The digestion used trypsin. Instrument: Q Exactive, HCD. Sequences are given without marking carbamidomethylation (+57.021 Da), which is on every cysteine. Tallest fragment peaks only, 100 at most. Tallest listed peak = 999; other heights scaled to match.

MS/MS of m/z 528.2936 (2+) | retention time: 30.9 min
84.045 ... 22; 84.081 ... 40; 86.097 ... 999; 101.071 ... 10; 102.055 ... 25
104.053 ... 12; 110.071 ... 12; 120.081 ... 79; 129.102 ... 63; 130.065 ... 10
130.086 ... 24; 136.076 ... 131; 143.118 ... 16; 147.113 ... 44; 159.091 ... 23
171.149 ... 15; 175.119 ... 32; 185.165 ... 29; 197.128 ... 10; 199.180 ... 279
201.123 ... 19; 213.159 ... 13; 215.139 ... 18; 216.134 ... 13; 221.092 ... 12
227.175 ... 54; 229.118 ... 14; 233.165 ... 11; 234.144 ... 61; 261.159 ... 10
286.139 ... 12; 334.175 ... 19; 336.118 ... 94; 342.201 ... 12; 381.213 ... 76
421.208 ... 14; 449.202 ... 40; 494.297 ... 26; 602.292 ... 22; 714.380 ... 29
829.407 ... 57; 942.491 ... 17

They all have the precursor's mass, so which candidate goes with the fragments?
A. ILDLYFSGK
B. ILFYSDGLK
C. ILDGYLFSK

Select C (ILDGYLFSK). A count of matched b and y ions gives 6 for A, 4 for B and 9 for C.

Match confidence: 99%
Matched peaks:
84.081,immonium K-NH3
86.097,immonium L/I
120.081,immonium F
129.102,y1-H2O
130.086,y1-NH3
136.076,immonium Y
147.113,y1
199.180,a2
201.123,internal-LD-CO
216.134,y2-H2O
221.092,internal-GY
227.175,b2
229.118,internal-LD
233.165,internal-LF-CO
234.144,y2
261.159,internal-LF
286.139,internal-LDG
334.175,internal-GYL
336.118,internal-DGY
342.201,b3
381.213,y3
449.202,internal-LDGY
494.297,y4
714.380,y6
829.407,y7
942.491,y8